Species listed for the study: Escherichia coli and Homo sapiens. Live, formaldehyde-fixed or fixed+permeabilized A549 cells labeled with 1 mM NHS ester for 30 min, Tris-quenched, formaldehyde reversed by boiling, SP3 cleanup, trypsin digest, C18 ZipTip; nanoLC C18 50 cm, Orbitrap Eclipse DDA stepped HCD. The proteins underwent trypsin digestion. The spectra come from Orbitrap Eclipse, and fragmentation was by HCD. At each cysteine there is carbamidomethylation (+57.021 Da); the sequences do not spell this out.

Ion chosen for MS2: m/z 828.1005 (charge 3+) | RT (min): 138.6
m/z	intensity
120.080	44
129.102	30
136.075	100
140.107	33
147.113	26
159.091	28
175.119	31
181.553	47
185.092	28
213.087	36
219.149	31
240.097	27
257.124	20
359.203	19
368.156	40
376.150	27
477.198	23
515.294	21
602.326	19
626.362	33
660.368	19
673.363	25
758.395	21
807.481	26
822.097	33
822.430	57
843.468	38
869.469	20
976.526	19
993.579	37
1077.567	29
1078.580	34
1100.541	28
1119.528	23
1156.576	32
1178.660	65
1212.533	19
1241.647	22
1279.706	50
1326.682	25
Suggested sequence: QQQFNVQALVAVGDHASK(prop)QMVK
Match confidence: less likely
Observed mass: 2481.280 Da
Peak labels: imm F at 120.080, y1-H2O+ at 129.102, y1+ at 147.113, b2-NH3+ at 240.097, b2+ at 257.124, b3-NH3+ at 368.156, parent-H2O+++ at 822.097, parent-NH3+++ at 822.430, y16++ at 869.469, y10+ at 1156.576, parent++ at 1241.647, y12+ at 1326.682